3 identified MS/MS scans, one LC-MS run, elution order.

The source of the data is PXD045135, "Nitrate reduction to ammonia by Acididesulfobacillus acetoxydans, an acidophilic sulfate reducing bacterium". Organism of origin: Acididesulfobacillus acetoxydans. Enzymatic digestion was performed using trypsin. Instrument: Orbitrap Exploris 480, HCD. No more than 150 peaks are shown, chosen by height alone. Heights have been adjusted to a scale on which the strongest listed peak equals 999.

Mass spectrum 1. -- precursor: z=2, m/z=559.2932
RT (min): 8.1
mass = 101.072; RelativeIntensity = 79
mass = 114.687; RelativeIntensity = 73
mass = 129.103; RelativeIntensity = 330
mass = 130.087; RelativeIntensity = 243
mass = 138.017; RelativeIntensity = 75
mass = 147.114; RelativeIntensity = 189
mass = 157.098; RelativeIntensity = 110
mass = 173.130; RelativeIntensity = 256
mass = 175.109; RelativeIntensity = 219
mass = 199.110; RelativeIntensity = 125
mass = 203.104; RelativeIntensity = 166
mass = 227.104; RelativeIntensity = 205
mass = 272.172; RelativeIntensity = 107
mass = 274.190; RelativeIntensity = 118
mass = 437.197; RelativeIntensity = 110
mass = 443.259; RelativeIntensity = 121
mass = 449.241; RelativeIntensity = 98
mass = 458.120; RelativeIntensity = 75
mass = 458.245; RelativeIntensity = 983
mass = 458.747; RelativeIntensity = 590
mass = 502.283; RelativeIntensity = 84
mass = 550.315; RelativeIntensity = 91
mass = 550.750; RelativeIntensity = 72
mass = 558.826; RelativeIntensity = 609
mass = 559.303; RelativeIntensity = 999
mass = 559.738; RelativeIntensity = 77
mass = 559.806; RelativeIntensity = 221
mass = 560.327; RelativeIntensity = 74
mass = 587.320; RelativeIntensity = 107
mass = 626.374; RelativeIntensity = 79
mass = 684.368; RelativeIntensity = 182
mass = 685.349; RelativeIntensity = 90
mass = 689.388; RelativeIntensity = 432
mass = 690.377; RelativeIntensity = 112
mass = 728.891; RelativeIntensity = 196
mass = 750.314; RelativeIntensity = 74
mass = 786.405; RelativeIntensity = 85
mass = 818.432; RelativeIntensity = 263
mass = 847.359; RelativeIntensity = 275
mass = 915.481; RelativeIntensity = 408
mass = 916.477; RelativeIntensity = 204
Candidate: TTPEATEIQK, strong
Ions assigned: 101.072 imm Q, 129.103 y1-H2O+, 130.087 y1-NH3+, 147.114 y1+, 175.109 a2+, 199.110 internal-TP, 203.104 b2+, 227.104 internal-PE, 449.241 y8-H2O++, 458.245 y8++, 458.747 y8++ isotope, 689.388 y6+, 818.432 y7+, 915.481 y8+, 916.477 y8+ isotope

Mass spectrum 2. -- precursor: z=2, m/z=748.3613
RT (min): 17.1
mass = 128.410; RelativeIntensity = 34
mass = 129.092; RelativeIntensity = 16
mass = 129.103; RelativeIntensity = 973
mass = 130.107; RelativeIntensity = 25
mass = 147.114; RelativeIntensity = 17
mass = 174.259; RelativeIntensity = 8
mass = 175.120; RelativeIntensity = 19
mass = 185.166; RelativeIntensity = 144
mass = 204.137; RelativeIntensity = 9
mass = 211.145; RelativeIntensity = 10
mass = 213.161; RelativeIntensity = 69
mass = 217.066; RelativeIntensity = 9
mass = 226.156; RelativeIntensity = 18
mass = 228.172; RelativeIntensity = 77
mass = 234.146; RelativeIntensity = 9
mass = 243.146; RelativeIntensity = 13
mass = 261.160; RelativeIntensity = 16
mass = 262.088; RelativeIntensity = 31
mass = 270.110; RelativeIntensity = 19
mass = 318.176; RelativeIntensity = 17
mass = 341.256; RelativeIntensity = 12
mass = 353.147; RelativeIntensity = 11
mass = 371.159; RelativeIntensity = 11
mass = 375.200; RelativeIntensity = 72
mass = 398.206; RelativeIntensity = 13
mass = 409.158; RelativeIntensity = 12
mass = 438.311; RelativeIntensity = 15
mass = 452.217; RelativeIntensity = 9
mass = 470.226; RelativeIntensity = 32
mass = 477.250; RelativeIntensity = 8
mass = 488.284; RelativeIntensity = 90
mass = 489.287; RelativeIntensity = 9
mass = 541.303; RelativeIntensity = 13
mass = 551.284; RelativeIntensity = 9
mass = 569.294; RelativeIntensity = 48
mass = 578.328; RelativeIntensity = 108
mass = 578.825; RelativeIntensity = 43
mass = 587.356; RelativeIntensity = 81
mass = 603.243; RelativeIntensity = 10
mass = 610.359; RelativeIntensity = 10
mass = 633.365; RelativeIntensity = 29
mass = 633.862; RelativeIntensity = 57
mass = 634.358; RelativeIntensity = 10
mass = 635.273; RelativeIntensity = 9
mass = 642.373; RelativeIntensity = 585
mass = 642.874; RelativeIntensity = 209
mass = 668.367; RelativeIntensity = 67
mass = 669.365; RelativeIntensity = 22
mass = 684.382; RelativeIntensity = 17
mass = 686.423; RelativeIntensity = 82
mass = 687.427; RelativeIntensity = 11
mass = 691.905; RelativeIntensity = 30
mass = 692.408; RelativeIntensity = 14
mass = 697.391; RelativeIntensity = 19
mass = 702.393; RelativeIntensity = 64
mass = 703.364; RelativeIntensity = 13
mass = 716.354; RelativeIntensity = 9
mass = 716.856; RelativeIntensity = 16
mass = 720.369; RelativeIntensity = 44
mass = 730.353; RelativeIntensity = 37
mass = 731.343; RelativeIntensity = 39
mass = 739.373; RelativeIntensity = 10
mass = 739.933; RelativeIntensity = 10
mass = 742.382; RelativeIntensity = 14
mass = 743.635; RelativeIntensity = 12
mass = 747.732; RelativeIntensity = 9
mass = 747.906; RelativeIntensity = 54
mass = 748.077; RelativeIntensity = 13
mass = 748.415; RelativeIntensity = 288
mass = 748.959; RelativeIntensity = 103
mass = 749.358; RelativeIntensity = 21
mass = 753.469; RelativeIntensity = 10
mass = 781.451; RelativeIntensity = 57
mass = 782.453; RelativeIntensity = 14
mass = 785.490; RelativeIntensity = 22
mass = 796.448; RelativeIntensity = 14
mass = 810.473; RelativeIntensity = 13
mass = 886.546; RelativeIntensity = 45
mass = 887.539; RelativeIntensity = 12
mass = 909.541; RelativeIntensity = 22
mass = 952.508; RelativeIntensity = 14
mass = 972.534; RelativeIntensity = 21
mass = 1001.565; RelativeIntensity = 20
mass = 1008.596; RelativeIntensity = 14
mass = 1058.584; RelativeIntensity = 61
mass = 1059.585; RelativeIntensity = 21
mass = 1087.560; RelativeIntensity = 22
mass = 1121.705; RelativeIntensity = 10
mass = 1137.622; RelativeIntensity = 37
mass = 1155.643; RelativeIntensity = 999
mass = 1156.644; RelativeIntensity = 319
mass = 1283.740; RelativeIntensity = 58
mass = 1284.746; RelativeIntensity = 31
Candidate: M[+15.9949]NFDGNVPKGWSK, strong
Ions assigned: 129.103 y1-H2O+, 130.107 y1-H2O+ isotope, 147.114 y1+, 234.146 y2+, 262.088 b2+, 409.158 b3+, 477.250 y4+, 684.382 y6-H2O+, 702.393 y6+, 972.534 y9+, 1087.560 y10+
Probably co-isolated: IVKPGDTVVVIGGGGK/2 at m/z 748.45, with 204.137 y2+, 213.161 b2+, 261.160 y3+, 341.256 b3+, 375.200 y5+, 438.311 b4+, 488.284 y6+, 587.356 y7+, 610.359 b6+, 686.423 y8+, 785.490 y9+, 810.473 b8+, 886.546 y10+, 909.541 b9+, 1001.565 y11+, 1121.705 b11+, 1155.643 y13+, 1283.740 y14+

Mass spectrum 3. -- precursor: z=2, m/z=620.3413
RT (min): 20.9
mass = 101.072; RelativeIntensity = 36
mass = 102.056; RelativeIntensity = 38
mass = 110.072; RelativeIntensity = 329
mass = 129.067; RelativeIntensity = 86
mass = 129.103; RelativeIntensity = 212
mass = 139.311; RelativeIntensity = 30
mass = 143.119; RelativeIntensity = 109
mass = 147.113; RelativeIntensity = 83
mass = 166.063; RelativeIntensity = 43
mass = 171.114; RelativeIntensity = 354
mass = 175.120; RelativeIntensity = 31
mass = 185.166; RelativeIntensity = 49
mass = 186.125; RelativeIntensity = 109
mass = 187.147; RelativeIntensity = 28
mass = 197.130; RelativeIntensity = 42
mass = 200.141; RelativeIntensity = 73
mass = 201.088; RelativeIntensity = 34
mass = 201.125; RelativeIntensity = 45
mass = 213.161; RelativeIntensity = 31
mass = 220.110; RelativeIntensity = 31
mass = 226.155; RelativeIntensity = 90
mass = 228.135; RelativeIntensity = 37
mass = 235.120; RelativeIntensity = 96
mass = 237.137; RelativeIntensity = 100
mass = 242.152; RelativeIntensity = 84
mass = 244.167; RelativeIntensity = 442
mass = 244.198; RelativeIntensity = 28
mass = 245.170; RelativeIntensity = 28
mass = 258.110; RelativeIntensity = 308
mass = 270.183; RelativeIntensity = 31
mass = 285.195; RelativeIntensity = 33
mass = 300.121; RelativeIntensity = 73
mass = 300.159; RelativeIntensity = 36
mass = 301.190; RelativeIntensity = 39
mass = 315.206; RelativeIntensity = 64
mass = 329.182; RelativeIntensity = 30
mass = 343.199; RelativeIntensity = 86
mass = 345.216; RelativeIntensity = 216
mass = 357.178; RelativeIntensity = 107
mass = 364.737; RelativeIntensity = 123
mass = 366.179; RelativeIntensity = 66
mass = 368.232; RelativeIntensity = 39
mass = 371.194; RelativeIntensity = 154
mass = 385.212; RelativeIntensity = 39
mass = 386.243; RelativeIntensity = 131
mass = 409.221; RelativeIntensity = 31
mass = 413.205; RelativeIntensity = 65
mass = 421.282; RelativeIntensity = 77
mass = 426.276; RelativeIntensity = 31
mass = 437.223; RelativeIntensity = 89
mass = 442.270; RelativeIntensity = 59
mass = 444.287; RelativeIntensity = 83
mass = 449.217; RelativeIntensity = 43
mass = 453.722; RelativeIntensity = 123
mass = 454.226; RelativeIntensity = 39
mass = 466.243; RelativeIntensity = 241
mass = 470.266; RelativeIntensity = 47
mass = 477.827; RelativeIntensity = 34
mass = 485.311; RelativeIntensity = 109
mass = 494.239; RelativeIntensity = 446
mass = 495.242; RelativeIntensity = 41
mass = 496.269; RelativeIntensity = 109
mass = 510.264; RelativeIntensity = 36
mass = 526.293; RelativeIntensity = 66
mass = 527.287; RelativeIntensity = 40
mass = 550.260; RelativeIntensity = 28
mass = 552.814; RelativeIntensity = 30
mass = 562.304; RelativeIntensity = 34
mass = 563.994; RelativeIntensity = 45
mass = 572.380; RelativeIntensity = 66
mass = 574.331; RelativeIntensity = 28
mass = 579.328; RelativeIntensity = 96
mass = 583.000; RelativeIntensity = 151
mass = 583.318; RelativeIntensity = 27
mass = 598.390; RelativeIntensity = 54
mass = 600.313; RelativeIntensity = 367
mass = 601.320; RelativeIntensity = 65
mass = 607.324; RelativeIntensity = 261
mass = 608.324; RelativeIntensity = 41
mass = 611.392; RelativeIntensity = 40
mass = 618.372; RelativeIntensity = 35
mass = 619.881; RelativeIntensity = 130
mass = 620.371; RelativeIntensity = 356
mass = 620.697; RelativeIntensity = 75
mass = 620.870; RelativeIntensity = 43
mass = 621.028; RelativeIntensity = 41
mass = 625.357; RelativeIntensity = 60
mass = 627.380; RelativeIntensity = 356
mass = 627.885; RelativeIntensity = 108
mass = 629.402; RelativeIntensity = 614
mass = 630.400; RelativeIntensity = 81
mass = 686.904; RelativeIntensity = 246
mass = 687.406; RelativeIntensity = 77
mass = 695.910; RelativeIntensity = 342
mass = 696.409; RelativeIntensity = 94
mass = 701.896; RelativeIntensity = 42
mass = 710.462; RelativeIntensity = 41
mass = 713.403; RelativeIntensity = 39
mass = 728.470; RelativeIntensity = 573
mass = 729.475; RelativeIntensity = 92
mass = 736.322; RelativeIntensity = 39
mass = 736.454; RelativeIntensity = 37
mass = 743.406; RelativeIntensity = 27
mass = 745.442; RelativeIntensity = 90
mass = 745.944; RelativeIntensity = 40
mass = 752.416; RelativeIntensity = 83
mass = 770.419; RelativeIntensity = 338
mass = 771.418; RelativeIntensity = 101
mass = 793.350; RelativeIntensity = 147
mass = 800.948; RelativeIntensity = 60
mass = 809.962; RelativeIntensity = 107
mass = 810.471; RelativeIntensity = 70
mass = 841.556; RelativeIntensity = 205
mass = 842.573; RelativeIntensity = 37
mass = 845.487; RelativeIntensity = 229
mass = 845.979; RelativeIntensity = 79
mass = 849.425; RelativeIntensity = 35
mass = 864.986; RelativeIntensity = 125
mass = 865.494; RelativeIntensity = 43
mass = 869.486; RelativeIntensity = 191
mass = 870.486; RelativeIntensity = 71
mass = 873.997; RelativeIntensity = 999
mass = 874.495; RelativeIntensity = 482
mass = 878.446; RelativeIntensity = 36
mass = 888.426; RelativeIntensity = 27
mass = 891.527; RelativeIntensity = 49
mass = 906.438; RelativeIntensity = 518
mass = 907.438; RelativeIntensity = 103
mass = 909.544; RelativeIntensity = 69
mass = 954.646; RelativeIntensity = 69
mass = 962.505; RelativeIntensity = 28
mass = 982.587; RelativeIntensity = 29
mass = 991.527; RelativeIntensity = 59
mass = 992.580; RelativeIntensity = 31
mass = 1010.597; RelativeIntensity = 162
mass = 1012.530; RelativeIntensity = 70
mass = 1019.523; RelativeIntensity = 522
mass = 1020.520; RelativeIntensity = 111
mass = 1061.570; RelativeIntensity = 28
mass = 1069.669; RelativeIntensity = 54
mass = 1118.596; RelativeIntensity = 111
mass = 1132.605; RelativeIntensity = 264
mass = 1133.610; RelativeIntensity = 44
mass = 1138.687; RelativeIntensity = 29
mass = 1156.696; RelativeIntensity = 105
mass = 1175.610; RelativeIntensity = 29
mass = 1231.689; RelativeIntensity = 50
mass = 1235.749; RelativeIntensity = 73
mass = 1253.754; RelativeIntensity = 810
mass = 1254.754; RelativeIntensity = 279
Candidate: AGEIVGIPGAAER, strong
Ions assigned: 101.072 a2+, 102.056 imm E, 129.067 b2+, 175.120 y1+, 258.110 b3+, 343.199 a4+, 371.194 b4+, 442.270 a5+, 470.266 b5+, 527.287 b6+, 600.313 y6+, 601.320 y6+ isotope, 713.403 y7+, 752.416 y8-H2O+, 770.419 y8+, 771.418 y8+ isotope, 869.486 y9+, 870.486 y9+ isotope
Probably co-isolated: IGAEVHPSDILVGKVTPK/3 at m/z 620.70, with 147.113 y1+, 171.114 b2+, 242.152 b3+, 244.167 y2+, 345.216 y3+, 444.287 y4+, 572.380 y5+, 607.324 b6+, 629.402 y6+, 728.470 y7+, 841.556 y8+, 906.438 b9+, 954.646 y9+, 1019.523 b10+, 1069.669 y10+, 1132.605 b11+, 1156.696 y11+, 1253.754 y12+